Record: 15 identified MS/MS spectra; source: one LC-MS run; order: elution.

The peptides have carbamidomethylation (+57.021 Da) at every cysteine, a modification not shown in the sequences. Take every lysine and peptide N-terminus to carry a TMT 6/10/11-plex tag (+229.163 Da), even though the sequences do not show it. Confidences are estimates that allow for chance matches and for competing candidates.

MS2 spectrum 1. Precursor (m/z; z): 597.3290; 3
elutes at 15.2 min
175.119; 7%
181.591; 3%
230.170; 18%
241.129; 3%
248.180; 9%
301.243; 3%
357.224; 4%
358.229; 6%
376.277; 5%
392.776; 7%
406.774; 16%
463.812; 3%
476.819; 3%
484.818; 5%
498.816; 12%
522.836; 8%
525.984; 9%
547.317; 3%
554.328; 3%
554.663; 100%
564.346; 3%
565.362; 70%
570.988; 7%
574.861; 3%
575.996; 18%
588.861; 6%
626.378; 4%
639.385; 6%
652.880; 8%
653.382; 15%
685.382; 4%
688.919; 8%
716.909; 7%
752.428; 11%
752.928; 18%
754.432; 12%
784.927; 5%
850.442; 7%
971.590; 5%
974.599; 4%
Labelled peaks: y1 at 175.119, whole tag at 230.170, y3-CH4SO at 357.224, b2 at 358.229, b4++ at 406.774, b6++ at 498.816, precursor-CH4SO+++ at 575.996, b9++ at 685.382
Proposed peptide: GAPKPSPM[Oxidation]EVM[Oxidation]R
How sure: very likely
Could also be: none
Theoretical neutral mass: 1788.9632 Da; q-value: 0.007; Precursor neutral mass: 1788.965 Da

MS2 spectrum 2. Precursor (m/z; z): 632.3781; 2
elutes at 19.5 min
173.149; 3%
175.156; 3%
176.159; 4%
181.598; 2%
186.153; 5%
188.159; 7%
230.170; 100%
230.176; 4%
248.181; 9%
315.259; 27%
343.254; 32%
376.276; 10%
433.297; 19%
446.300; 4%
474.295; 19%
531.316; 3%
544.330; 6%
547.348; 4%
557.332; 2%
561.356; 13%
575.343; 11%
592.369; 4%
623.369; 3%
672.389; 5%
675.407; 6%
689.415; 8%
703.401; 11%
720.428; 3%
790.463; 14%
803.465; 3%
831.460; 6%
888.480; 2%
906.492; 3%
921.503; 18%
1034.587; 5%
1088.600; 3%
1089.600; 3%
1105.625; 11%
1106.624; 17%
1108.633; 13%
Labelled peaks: whole tag at 230.170, a1 at 315.259, b1 at 343.254, y1 at 376.276, y2 at 433.297, a2 at 446.300, b2 at 474.295, y3-NH3 at 544.330, a3 at 547.348, b3-H2O at 557.332, y3 at 561.356, b3 at 575.343, precursor-H2O++ at 623.369, y4-NH3 at 672.389, a4 at 675.407, y4 at 689.415, b4 at 703.401, y5 at 790.463, a5 at 803.465, b5 at 831.460, b6 at 888.480, y6 at 921.503
Proposed peptide: IMTQQGK
How sure: near certain
Could also be: none
Theoretical neutral mass: 1262.7422 Da; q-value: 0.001; Precursor neutral mass: 1262.742 Da

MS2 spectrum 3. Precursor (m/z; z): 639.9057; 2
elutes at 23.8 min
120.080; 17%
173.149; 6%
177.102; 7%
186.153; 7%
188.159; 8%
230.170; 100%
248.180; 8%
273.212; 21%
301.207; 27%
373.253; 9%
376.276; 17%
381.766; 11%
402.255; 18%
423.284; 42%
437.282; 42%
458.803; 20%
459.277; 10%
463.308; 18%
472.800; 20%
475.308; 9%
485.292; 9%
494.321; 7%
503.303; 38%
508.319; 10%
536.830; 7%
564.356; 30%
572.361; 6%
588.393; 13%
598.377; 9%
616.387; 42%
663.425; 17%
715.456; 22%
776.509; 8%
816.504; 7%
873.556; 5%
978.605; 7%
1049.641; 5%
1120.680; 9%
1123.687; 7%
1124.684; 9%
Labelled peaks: whole tag at 230.170, a1 at 273.212, b1 at 301.207, y1 at 376.276, b2 at 402.255, y2 at 463.308, a3 at 475.308, b3-H2O at 485.292, b3 at 503.303, y3 at 564.356, a4 at 588.393, b4-H2O at 598.377, b4 at 616.387, y4 at 663.425, b5 at 715.456, y5 at 776.509, b6 at 816.504, y7 at 978.605
Proposed peptide: ATTLVTSK
How sure: near certain
Could also be: none
Theoretical neutral mass: 1277.7960 Da; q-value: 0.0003; Protein: Rho GTPase-activating protein 39 (Arhgap39, A6HSD4); Location: 157-164; Protein's organism: Rattus norvegicus; Precursor neutral mass: 1277.797 Da

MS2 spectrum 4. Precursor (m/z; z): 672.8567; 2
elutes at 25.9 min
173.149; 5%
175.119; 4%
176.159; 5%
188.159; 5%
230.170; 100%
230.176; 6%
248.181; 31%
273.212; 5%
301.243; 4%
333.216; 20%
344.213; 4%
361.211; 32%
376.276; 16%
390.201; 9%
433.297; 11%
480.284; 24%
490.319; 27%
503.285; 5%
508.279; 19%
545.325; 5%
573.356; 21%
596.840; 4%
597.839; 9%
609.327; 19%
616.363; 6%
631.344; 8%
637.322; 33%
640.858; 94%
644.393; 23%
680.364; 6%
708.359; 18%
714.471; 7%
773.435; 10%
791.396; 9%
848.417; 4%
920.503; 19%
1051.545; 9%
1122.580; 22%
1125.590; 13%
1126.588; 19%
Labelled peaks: whole tag at 230.170, a1 at 333.216, b1 at 361.211, y1 at 376.276, y2 at 433.297, a2 at 480.284, y3 at 490.319, b2 at 508.279, y4-CH4SO at 573.356, a3 at 609.327, b3 at 637.322, precursor-CH4SO++ at 640.858, y5-CH4SO at 644.393, a4 at 680.364, b4 at 708.359, y6-CH4SO at 773.435, b5-CH4SO at 791.396, b6-CH4SO at 848.417, y7-CH4SO at 920.503
Proposed peptide: MFEAM[Oxidation]GGK
How sure: near certain
Could also be: none
Theoretical neutral mass: 1343.6983 Da; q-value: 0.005; Precursor neutral mass: 1343.699 Da

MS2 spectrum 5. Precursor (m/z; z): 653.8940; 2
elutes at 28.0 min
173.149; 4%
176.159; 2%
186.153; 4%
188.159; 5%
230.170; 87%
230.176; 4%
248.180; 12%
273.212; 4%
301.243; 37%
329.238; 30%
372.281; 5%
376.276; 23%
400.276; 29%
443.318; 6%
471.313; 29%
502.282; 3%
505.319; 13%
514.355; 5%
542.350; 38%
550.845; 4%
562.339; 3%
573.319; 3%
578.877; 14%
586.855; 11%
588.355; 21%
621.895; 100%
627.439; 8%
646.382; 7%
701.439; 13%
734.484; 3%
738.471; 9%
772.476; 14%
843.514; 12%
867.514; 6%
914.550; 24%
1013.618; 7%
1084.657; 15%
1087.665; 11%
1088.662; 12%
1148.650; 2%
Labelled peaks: whole tag at 230.170, a1 at 301.243, b1 at 329.238, a2 at 372.281, y1 at 376.276, b2 at 400.276, a3 at 443.318, b3 at 471.313, y2 at 505.319, a4 at 514.355, b4 at 542.350, y3-CH4SO at 588.355, precursor-CH4SO++ at 621.895, y4-CH4SO at 701.439, b6-CH4SO at 738.471, y5-CH4SO at 772.476, y6-CH4SO at 843.514, b7-CH4SO at 867.514, y7-CH4SO at 914.550
Proposed peptide: VAAALM[Oxidation]EK
How sure: near certain
Could also be: none
Theoretical neutral mass: 1305.7732 Da; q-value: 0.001; Precursor neutral mass: 1305.773 Da

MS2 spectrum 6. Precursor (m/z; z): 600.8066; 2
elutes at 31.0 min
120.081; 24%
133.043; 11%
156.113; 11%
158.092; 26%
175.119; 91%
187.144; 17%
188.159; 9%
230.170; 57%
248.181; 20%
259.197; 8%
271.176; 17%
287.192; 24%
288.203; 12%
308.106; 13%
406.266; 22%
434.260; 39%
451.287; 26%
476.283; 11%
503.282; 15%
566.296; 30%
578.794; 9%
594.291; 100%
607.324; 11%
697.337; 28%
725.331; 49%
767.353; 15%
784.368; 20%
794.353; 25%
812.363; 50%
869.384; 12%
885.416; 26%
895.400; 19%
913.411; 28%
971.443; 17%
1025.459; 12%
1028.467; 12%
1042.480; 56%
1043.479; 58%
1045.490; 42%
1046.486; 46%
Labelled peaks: imm F at 120.081, imm C(cam) at 133.043, y1-NH3 at 158.092, y1 at 175.119, whole tag at 230.170, a1 at 259.197, y2-NH3 at 271.176, b1 at 287.192, y2 at 288.203, internal FC at 308.106, a2 at 406.266, b2 at 434.260, y4 at 476.283, a3 at 566.296, b3 at 594.291, y5 at 607.324, a4 at 697.337, b4 at 725.331, y6 at 767.353, a5 at 784.368, b5-H2O at 794.353, b5 at 812.363, a6 at 885.416, b6-H2O at 895.400, b6 at 913.411
Proposed peptide: GFCMSTLR
How sure: near certain
Could also be: none
Theoretical neutral mass: 1199.5994 Da; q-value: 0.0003; Protein: WD repeat-containing protein 48 (Wdr48, A6I3Y0); Location: 107-114; Protein's organism: Rattus norvegicus; Precursor neutral mass: 1199.599 Da

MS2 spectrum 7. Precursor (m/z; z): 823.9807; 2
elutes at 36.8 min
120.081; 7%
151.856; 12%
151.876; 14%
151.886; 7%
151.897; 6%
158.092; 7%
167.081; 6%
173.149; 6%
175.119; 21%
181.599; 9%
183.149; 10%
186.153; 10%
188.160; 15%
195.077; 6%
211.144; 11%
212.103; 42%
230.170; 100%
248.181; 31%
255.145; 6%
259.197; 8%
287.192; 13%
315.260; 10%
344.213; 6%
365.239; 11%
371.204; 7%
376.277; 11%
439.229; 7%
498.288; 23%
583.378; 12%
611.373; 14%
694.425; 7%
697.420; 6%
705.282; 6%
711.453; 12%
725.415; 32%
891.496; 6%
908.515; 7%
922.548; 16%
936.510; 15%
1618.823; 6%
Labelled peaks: y1-NH3 at 158.092, y1 at 175.119, whole tag at 230.170, a1 at 259.197, b1 at 287.192, y3-NH3 at 371.204, internal PNLN at 439.229, b3 at 498.288, a4 at 583.378, b4 at 611.373, y6-NH3 at 694.425, a5 at 697.420, y6 at 711.453, b5 at 725.415, a7 at 908.515, y8 at 922.548, b7 at 936.510
Proposed peptide: GPNLNPNPLINVR
How sure: near certain
Could also be: none
Theoretical neutral mass: 1645.9467 Da; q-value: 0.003; Protein: Transmembrane protein 259 (Tmem259, F1LPC5); Location: 28-40; Protein's organism: Rattus norvegicus; Precursor neutral mass: 1645.947 Da

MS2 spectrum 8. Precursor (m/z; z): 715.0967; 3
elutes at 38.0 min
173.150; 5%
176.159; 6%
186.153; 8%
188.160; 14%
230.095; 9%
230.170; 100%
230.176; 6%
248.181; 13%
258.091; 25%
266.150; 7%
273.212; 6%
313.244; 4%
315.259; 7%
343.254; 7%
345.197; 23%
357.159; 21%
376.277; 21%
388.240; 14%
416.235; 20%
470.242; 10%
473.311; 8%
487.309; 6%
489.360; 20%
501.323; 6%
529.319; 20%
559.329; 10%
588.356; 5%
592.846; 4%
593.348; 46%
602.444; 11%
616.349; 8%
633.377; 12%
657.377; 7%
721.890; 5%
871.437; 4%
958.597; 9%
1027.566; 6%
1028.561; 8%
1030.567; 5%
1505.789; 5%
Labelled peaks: whole tag at 230.170, b1 at 345.197, internal PCV at 357.159, y1 at 376.277, a2 at 388.240, b2 at 416.235, internal PCVI at 470.242, b5++ at 487.309, y2 at 489.360, a3 at 501.323, b3 at 529.319, a4 at 588.356, b7++ at 593.348, y3 at 602.444, b4 at 616.349, internal SKPD at 657.377, b9++ at 721.890, y6 at 958.597
Proposed peptide: DALSKPDPCVILK
How sure: near certain
Could also be: none
Theoretical neutral mass: 2142.2691 Da; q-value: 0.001; Precursor neutral mass: 2142.268 Da

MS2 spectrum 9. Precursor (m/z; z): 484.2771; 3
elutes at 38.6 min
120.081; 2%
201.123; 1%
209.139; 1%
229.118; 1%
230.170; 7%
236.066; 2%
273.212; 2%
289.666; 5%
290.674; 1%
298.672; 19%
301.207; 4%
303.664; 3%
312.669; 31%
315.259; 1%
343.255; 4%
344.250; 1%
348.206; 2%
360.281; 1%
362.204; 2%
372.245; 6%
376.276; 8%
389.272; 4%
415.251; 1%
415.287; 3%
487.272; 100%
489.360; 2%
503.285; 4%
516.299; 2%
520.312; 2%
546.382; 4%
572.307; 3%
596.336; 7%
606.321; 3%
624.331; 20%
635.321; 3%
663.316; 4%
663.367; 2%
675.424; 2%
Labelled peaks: whole tag at 230.170, a1 at 315.259, b1 at 343.255, y1 at 376.276, y2 at 489.360, b2 at 503.285, y3 at 546.382, a3 at 635.321, b3 at 663.316, y4 at 675.424
Proposed peptide: ICCLEGLK
How sure: very likely
Could also be: none
Theoretical neutral mass: 1449.8089 Da; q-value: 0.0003; Protein: Voltage-dependent calcium channel gamma-8 subunit (Cacng8, Q8VHW5); Location: 89-96; Protein's organism: Rattus norvegicus; Precursor neutral mass: 1449.809 Da

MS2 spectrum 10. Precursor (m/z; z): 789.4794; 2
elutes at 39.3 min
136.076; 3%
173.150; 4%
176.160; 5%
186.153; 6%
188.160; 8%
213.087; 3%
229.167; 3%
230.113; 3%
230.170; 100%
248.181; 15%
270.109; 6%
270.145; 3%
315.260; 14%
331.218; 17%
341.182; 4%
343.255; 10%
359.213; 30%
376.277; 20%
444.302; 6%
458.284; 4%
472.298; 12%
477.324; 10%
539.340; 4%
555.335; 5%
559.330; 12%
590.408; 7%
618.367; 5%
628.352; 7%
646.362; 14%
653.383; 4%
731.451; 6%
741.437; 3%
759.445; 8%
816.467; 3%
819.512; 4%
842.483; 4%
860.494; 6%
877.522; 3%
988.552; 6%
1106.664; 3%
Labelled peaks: internal TQ at 230.113, whole tag at 230.170, a1 at 331.218, b1 at 359.213, y1 at 376.277, a2 at 444.302, b2 at 472.298, y2 at 477.324, b3 at 559.330, y3 at 590.408, a4 at 618.367, b4-H2O at 628.352, b4 at 646.362, a5 at 731.451, b5-H2O at 741.437, b5 at 759.445, y5 at 819.512, b6-H2O at 842.483, b6 at 860.494, b7 at 988.552, y8 at 1106.664
Proposed peptide: EISSLTQLTK
How sure: near certain
Could also be: none
Theoretical neutral mass: 1576.9442 Da; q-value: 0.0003; Protein: Golgin B1 (Golgb1, G3V6A8); Location: 709-718; Protein's organism: Rattus norvegicus; Precursor neutral mass: 1576.944 Da

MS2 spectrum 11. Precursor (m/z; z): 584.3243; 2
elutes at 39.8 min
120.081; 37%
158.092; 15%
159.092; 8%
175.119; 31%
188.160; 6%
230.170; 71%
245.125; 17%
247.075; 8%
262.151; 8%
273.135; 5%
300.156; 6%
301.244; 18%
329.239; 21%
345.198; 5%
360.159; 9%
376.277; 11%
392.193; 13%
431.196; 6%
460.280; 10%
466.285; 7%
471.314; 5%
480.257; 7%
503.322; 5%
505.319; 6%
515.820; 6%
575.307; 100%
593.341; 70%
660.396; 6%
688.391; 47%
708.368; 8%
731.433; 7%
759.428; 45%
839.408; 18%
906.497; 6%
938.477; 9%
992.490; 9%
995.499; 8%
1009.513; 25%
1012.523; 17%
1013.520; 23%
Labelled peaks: imm F at 120.081, y1-NH3 at 158.092, y1 at 175.119, whole tag at 230.170, y2-NH3 at 245.125, internal MD at 247.075, y2 at 262.151, internal DLA at 300.156, a1 at 301.244, b1 at 329.239, internal MDL at 360.159, y3-NH3 at 392.193, internal MDLA at 431.196, b2 at 460.280, y4 at 480.257, b3 at 575.307, y5 at 593.341, a4 at 660.396, b4 at 688.391, y6 at 708.368, a5 at 731.433, b5 at 759.428, y7 at 839.408, b6 at 906.497
Proposed peptide: VMDLAFSR
How sure: near certain
Could also be: none
Theoretical neutral mass: 1166.6321 Da; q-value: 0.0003; Precursor neutral mass: 1166.634 Da

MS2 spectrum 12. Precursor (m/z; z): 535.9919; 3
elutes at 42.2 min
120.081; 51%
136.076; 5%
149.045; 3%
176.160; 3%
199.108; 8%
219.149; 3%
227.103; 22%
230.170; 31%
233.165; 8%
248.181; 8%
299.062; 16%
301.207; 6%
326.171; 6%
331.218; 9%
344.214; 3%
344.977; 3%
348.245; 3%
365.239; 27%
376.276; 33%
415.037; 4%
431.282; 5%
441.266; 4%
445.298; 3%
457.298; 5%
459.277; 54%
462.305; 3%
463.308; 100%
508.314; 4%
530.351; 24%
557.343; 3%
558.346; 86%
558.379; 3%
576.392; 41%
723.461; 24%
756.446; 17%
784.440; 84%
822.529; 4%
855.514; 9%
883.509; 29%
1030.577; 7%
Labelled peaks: imm F at 120.081, internal PE-CO at 199.108, internal PE at 227.103, whole tag at 230.170, internal VPE at 326.171, b1 at 331.218, y1 at 376.276, a2 at 431.282, b2-H2O at 441.266, y2-H2O at 445.298, b2 at 459.277, y2 at 463.308, a3 at 530.351, b3 at 558.346, y3-H2O at 558.379, y3 at 576.392, y4 at 723.461, a5 at 756.446, b5 at 784.440, y5 at 822.529, a6 at 855.514, b6 at 883.509, b7 at 1030.577
Proposed peptide: TQVPEVFLSK
How sure: near certain
Could also be: none
Theoretical neutral mass: 1604.9543 Da; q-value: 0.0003; Protein: Vitamin D-binding protein (Gc, P04276); Location: 354-363; Protein's organism: Rattus norvegicus; Precursor neutral mass: 1604.954 Da

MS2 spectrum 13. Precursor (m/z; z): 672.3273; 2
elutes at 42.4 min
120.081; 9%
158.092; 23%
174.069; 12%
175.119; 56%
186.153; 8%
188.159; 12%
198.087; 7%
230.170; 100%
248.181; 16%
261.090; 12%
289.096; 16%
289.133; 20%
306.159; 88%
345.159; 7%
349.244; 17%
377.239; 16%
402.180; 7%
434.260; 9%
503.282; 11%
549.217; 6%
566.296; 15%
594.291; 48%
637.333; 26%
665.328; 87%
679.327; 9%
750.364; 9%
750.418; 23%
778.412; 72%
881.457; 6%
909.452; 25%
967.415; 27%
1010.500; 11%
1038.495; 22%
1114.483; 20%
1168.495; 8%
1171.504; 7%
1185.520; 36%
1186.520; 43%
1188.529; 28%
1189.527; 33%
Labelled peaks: imm F at 120.081, y1-NH3 at 158.092, y1 at 175.119, whole tag at 230.170, internal ME at 261.090, internal GCA at 289.096, y2-NH3 at 289.133, y2 at 306.159, internal CAL at 345.159, a1 at 349.244, b1 at 377.239, internal GCAL at 402.180, b2 at 434.260, y4-NH3 at 549.217, a3 at 566.296, b3 at 594.291, a4 at 637.333, b4 at 665.328, y5 at 679.327, y6 at 750.364, a5 at 750.418, b5 at 778.412, a6 at 881.457, b6 at 909.452, y8 at 967.415, a7 at 1010.500, b7 at 1038.495
Proposed peptide: FGCALMEMR
How sure: near certain
Could also be: none
Theoretical neutral mass: 1342.6399 Da; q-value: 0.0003; Precursor neutral mass: 1342.640 Da

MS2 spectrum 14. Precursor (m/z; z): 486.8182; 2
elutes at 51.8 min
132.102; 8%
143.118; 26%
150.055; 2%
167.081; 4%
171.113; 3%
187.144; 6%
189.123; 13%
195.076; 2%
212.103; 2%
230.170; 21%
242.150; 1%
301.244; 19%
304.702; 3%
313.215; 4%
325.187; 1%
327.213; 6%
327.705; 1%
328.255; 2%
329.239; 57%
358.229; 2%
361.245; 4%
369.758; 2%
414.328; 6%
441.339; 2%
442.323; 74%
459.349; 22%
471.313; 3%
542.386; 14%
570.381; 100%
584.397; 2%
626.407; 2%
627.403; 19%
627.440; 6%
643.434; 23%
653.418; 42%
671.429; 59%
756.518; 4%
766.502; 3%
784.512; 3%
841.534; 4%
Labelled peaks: y1 at 132.102, y2-H2O at 171.113, y2 at 189.123, whole tag at 230.170, internal LQ at 242.150, a1 at 301.244, b1 at 329.239, a2 at 414.328, b2 at 442.323, a3 at 542.386, b3 at 570.381, a4 at 643.434, b4-H2O at 653.418, b4 at 671.429, a5 at 756.518, b5-H2O at 766.502, b5 at 784.512, b6 at 841.534
Proposed peptide: VLQTIGI
How sure: very likely
Could also be: VLQTLGL, long shot
Leucine and isoleucine cannot be told apart here.
Theoretical neutral mass: 971.6218 Da; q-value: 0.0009; Precursor neutral mass: 971.622 Da

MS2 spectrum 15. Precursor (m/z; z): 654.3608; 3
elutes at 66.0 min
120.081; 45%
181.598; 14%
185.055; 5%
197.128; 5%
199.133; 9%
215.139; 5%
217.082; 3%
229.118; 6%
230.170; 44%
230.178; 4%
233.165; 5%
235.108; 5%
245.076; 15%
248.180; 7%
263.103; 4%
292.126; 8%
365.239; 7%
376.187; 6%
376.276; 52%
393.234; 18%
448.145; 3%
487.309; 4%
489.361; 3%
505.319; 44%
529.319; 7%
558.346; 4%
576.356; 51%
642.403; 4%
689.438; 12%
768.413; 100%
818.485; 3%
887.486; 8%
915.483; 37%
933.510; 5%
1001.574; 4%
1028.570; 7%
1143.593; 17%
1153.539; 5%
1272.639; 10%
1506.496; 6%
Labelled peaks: imm F at 120.081, internal DE-CO at 217.082, internal LD at 229.118, whole tag at 230.170, internal FD-CO at 235.108, internal DE at 245.076, internal FD at 263.103, a1 at 365.239, internal LFD at 376.187, y1 at 376.276, b1 at 393.234, y2-H2O at 487.309, y2 at 505.319, y3-H2O at 558.346, y3 at 576.356, y4 at 689.438, b4 at 768.413, y5 at 818.485, a5 at 887.486, b5 at 915.483, y6 at 933.510, b6 at 1028.570, b7 at 1143.593, b8 at 1272.639
Proposed peptide: YLFDFLDELAEK
How sure: near certain
Could also be: none
Theoretical neutral mass: 1960.0599 Da; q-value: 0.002; Protein: Plexin-B3 (Plxnb3, D3ZLH5); Location: 1720-1731; Protein's organism: Rattus norvegicus; Precursor neutral mass: 1960.061 Da

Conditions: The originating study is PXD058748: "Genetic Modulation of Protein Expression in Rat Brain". Source species: Rattus norvegicus. Sample conditions: material: whole brain. Cleavage enzyme: trypsin. Fragmentation by HCD; spectra measured on Orbitrap Fusion.